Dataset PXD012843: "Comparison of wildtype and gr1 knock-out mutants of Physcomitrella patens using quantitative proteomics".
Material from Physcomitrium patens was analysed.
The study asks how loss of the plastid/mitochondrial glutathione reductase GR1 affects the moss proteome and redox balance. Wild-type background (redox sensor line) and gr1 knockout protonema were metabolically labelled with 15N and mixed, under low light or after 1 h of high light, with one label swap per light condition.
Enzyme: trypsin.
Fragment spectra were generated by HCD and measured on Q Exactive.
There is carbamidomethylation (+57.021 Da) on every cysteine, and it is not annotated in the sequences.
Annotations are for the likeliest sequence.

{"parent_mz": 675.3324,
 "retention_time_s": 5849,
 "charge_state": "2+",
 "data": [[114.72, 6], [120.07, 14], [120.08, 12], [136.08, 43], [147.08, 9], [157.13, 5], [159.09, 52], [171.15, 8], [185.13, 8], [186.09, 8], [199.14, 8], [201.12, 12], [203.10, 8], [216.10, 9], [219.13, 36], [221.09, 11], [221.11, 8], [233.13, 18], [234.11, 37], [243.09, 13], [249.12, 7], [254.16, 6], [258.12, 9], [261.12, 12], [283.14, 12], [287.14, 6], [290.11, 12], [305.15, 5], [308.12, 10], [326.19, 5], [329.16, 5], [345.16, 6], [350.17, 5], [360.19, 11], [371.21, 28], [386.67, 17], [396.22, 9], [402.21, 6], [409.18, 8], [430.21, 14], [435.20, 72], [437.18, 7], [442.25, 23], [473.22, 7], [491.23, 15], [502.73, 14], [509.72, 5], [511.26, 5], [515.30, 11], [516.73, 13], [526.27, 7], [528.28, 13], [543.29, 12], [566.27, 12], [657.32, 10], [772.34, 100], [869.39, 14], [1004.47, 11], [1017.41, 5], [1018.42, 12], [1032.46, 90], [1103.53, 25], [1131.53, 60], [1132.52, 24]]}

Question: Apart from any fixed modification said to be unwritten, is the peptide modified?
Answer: No, there is none to report.

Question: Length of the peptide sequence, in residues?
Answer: 12 amino acid residues.

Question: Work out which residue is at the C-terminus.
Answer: That is threonine (T).

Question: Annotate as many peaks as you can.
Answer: 772.34: b7; 1032.46: b9; 435.20: b8++; 1131.53: b10; 136.08: imm. Y; 219.13: y2; 1103.53: a10; 233.13: int(PY-CO); 386.67: b7++; 120.07: y1; 869.39: b8; 516.73: b9++; 566.27: b10++; 261.12: int(PY); 201.12: y2-H2O; 1004.47: a9; 360.19: int(PYV); 657.32: b6; 199.14: int(VV); 171.15: int(VV-CO); 526.27: b5; 254.16: b2; 329.16: b6++

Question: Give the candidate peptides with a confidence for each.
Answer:
1) RPASNMDPYVVT (prob. 99%)

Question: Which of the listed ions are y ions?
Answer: y1 and y2.

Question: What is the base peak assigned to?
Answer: m/z 772.34 is identified as b7, representing the first 7 residues (RPASNMD), charge 1+.

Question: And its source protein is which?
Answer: Glutamine synthetase (LOC112274118, A9TWD3), residues 333 to 344 (other genes whose proteins hold it: 3).